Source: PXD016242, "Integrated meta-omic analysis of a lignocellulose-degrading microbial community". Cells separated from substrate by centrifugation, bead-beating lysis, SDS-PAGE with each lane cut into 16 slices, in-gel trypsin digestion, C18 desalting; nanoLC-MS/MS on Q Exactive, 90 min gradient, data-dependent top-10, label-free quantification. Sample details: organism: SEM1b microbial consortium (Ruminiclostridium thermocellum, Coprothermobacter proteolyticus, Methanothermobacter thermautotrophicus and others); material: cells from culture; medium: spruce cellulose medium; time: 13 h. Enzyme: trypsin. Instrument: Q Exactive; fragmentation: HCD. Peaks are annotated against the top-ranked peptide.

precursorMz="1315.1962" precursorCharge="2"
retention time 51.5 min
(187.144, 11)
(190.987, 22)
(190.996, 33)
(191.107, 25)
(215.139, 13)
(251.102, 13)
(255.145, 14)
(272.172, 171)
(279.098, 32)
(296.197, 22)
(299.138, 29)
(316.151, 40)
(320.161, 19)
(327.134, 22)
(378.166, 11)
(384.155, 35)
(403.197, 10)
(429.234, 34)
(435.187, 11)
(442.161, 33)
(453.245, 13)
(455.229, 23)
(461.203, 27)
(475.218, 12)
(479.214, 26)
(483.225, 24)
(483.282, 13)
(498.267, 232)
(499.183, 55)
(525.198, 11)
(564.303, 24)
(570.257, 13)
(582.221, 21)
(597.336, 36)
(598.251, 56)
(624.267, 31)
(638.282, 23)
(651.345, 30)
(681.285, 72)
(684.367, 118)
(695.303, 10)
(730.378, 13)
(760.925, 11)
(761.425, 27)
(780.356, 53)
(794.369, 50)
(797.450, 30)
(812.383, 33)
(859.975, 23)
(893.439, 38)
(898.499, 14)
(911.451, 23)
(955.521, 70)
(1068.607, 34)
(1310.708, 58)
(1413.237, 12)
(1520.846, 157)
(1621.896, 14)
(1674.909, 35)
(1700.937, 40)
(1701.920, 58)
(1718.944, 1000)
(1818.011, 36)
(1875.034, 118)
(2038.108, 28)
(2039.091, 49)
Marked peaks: y16 (1718.94); y4 (498.27); y2 (272.17); y14 (1520.85); y18 (1875.03); y6 (684.37); y9 (955.52); y16-NH3 (1701.92); y12 (1310.71); DYYG internal (499.18); b7-H2O (794.37); TVD internal (316.15); y16-H2O (1700.94); b8-H2O (893.44); y17 (1818.01); y5 (597.34); YYG internal (384.16); b4 (429.23); y10 (1068.61); DYY internal (442.16); b7 (812.38); DY internal (279.10); y7 (797.45); PTPINQ internal (651.35); YY-CO internal (299.14); y19 (2038.11); TVDY internal (479.21); YYGV internal (483.23); b8 (911.45); y16^2+ (859.98); b3-H2O (296.20); YY internal (327.13); YGV internal (320.16); y2-NH3 (255.15); y15 (1621.90); y8 (898.50); PINQ internal (453.25); b2 (215.14); DY-CO internal (251.10); a2 (187.14); y14^2+ (760.93); VDY internal (378.17)
Putative IDs: {"ITVDYYGVPTPINQLGTISVPEPR": "99%"}
Theoretical neutral mass: 2628.3799 Da; Mass error: -0.8 ppm; Explained intensity: 82%; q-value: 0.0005; Source protein: Ribosome-recycling factor (frr, A3DE56); Species: Acetivibrio thermocellus; Order taken from the database: I1-T2, V3-D4, P11-I12, N13-Q14, P21-E22, P23-R24